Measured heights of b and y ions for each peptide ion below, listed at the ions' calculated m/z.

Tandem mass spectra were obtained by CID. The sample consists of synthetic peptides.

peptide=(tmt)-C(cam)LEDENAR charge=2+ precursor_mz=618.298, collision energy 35
175.12	1	y1
245.12	1	y4^2
246.16	2	y2
360.20	16	y3
390.20	14	b1
489.24	80	y4
503.28	11	b2
604.27	18	y5
632.33	24	b3
733.31	8	y6
747.35	100	b4
846.40	14	y7
876.40	23	b5
990.44	14	b6
1061.48	12	b7

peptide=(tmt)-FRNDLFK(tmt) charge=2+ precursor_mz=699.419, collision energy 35
376.28	28	y1
377.24	4	b1
381.71	2	b4^2
511.30	4	y6^2
523.34	16	y2
533.34	10	b2
636.43	100	y3
647.38	4	b3
751.46	6	y4
762.41	79	b4
865.50	9	y5
875.49	7	b5
1021.60	5	y6
1022.56	18	b6

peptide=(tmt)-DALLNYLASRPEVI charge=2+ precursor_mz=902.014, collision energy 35
345.20	28	b1
416.23	30	b2
442.76	1	y8^2
457.27	7	y4
524.30	1	y9^2
529.32	45	b3
613.37	7	y5
637.86	1	y11^2
642.40	29	b4
673.89	60	b10^2
694.40	1	y12^2
700.40	19	y6
722.41	5	b11^2
729.92	2	y13^2
756.45	34	b5
771.44	54	y7
786.93	100	b12^2
836.47	64	b13^2
884.52	32	y8
919.51	30	b6
1032.59	26	b7
1047.58	19	y9
1103.63	19	b8
1161.63	34	y10
1190.66	10	b9
1274.71	28	y11
1346.76	8	b10
1387.79	12	y12
1458.83	20	y13